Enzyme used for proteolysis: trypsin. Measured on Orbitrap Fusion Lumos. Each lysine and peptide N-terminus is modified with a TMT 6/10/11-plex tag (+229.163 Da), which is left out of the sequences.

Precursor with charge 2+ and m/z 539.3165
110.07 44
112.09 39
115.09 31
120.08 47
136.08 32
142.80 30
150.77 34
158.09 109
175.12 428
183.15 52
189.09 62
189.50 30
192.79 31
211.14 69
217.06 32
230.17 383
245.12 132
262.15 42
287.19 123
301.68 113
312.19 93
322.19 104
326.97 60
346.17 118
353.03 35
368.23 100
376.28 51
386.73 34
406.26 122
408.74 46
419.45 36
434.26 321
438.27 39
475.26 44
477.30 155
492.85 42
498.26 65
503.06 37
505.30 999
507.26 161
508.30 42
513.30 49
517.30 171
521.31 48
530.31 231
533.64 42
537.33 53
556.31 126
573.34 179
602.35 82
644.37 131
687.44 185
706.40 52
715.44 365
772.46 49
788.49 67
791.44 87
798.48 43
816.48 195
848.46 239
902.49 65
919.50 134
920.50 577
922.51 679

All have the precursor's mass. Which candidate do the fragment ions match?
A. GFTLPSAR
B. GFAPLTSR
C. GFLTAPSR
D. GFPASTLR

Best fit: B
The counts of b and y ions that match are 5 for A, 11 for B, 7 for C and 6 for D.

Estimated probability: 0.99
Fragment matches: 175.12 y1, 262.15 y2, 573.34 y5, 644.37 y6, 791.44 y7, 287.19 b1, 434.26 b2, 505.30 b3, 602.35 b4, 715.44 b5, 816.48 b6, 158.09 y1-NH3, 245.12 y2-NH3, 346.17 y3-NH3, 556.31 y5-NH3, 406.26 a2, 477.30 a3, 687.44 a5, 788.49 a6, 530.31 precursor-H2O 2+, 183.15 int(PL-CO), 189.09 int(TS), 211.14 int(PL), 312.19 int(PLT), 112.09 immonium R-NH3, 120.08 immonium F, 230.17 intact tag